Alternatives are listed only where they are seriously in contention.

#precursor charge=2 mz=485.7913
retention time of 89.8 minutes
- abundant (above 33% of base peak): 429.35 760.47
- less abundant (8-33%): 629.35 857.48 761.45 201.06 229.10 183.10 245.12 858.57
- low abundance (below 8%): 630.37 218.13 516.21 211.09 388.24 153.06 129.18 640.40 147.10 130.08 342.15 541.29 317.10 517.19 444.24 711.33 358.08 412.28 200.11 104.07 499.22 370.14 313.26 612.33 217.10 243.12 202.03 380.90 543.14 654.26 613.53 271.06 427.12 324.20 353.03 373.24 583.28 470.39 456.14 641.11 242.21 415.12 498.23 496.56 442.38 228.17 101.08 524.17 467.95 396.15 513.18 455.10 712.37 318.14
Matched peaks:
| m/z | ion |
|---|---|
| 147.10 | y1 +K |
| 218.13 | y2 +A |
| 317.10 | y3 +V |
| 388.24 | y4 +A |
| 516.21 | y5 +Q |
| 629.35 | y6 +L |
| 760.47 | y7 +M |
| 380.90 | y7(2+) |
| 857.48 | y8 +P |
| 429.35 | y8(2+) |
| 211.09 | b2 +LP |
| 342.15 | b3 +M |
| 200.11 | y2-18 |
| 201.06 | y2-17 |
| 499.22 | y5-17 |
| 612.33 | y6-17 |
| 183.10 | a2 |
| 104.07 | imm M |
| 517.19 | y5+i |
| 630.37 | y6+i |
| 761.45 | y7+i |
| 858.57 | y8+i |
Assignment: LPMLQAVAK
Confidence: very strong
Monoisotopic mass: 969.5681 Da | Share of listed intensity explained: 74% | Precursor neutral mass: 969.568 Da | Residues the ladder does not order: none

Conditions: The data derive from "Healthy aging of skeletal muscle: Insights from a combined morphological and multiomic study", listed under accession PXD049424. The material is from Homo sapiens. Peptides were generated by digestion with trypsin. The measurements used Orbitrap Fusion Lumos as the mass spectrometer and HCD for fragmentation. Low-resolution MS/MS; allow 0.5 m/z on fragment masses.